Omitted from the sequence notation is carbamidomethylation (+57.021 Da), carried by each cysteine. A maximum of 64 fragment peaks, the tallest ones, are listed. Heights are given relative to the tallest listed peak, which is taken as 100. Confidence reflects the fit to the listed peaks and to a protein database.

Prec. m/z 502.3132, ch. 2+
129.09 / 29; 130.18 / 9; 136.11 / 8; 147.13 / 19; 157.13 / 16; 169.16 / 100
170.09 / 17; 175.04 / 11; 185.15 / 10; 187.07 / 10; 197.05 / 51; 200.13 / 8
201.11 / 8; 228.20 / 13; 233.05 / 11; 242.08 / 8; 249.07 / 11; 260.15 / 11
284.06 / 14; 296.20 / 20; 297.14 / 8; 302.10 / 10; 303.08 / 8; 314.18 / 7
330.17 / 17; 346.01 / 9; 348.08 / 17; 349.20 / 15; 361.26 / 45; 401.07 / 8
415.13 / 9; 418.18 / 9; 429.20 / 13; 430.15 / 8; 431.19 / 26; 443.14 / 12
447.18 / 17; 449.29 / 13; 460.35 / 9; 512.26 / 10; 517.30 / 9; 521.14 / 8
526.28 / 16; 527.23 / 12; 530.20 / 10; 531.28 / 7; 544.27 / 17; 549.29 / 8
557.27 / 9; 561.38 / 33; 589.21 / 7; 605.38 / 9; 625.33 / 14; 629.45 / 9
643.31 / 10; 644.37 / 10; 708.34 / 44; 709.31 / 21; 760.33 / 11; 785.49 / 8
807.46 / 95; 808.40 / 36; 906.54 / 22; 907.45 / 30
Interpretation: PVVFTVTLK (firm, 99%)
PTMs: none | Monoisotopic mass: 1002.6114 Da | Precursor error: +0.5 ppm | Intensity explained: 53% | Bonds covered: 8 of 8 | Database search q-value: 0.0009 | Protein's organism: Trichodesmium erythraeum | Precursor neutral mass: 1002.612 Da | Order taken from the database: none
Interpreted peaks:
ion	m/z
y1	147.13
y2	260.15
y3	361.26
y4	460.35
y5	561.38
y6	708.34
y7	807.46
y8	906.54
b2	197.05
b3	296.20
b5	544.27
b6	643.31
y1-H2O	129.09
b5-H2O	526.28
b6-H2O	625.33
a2	169.16
y6 iso1	709.31
y7 iso1	808.40

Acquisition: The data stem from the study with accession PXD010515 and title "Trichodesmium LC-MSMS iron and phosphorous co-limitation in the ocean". The sample comes from Trichodesmium erythraeum IMS101. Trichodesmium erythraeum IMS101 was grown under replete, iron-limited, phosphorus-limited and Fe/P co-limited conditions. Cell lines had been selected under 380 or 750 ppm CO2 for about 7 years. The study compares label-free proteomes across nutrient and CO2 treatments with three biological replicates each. Sample details: strain: IMS101. Digestion protease: trypsin. The experiment used Orbitrap Fusion as its mass spectrometer. MS2 resolution: low (0.5 m/z tolerance).